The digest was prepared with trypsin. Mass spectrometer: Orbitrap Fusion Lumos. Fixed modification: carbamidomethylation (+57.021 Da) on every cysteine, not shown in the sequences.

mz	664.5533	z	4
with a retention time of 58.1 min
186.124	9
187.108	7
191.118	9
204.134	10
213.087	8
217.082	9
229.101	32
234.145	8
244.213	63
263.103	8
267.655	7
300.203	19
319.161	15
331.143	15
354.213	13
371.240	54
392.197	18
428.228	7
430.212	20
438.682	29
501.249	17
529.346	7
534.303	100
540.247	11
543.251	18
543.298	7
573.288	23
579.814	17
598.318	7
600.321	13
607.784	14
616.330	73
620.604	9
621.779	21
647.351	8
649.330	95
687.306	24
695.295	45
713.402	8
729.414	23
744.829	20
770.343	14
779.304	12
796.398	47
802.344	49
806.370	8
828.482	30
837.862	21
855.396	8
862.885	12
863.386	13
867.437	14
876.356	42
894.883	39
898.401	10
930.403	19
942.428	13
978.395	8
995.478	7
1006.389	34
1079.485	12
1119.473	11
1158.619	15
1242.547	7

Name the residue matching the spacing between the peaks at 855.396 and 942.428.
Observed 87.032, residue mass 87.032, matched to serine (S).

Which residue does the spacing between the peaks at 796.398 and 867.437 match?
Peak-to-peak difference 71.039; matches alanine (A), residue mass 71.037.

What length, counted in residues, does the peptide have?
The peptide has 24 residues.

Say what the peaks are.
y3^2+ 186.12
internal FD 263.10
y4^2+ 267.66
y3-NH3 354.21
y3 371.24
b4 428.23
y4 534.30
b11^2+ 540.25
b5 543.25
b18^3+ 620.60
b12^2+ 621.78
y5 649.33
b7 687.31
b13^2+ 695.30
b14^2+ 744.83
y6 796.40
b15^2+ 802.34
b16^2+ 837.86
b9 855.40
y7 867.44
b17^2+ 894.88
b18^2+ 930.40
b10 942.43
b11 1079.49
b12 1242.55

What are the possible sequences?
GRVDDSGPASHYM[+15.9949]VDANAFDYPVR (99%)